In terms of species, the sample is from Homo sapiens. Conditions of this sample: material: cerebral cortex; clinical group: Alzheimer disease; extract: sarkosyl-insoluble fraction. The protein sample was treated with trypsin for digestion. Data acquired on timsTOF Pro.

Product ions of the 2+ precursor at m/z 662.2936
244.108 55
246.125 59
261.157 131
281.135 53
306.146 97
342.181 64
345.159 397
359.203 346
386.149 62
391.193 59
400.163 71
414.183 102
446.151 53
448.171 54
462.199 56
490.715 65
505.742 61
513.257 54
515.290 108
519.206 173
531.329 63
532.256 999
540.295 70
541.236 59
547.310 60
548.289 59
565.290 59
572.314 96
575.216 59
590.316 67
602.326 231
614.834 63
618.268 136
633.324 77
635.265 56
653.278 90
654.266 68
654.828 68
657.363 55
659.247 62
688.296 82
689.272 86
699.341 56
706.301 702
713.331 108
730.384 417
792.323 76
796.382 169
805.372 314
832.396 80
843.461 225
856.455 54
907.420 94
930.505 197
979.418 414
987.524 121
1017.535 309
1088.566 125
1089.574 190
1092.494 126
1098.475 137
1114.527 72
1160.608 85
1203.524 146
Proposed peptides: {"C(+71.04)GLC(+71.04)VC(+71.04)PC(+71.04)NK": "99%"}
Elemental formula: C52H90N16O16S4
Calculated monoisotopic mass: 1322.5604 Da
Precursor error: +9.3 ppm
Backbone bonds with an ion: 6 of 9
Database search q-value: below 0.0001
Protein: Synaptosomal-associated protein 25 (SNAP25, P60880)
Species: Homo sapiens
Specificity: one end was not made by the enzyme
Order taken from the database: C1-G2, P7-C8, N9-K10
What each peak is: y4 = 532.256; y5 = 706.301; y7 = 979.418; b3 = 345.159; y6 = 805.372; b4 = 519.206; b5 = 618.268; y2 = 261.157; y8 = 1092.494; p-H2O²⁺ = 653.278; y5-NH3 = 689.272; b6 = 792.323; int(PC(+71.04)N) = 386.149; int(C(+71.04)VC(+71.04)) = 448.171; int(C(+71.04)PC(+71.04)) = 446.151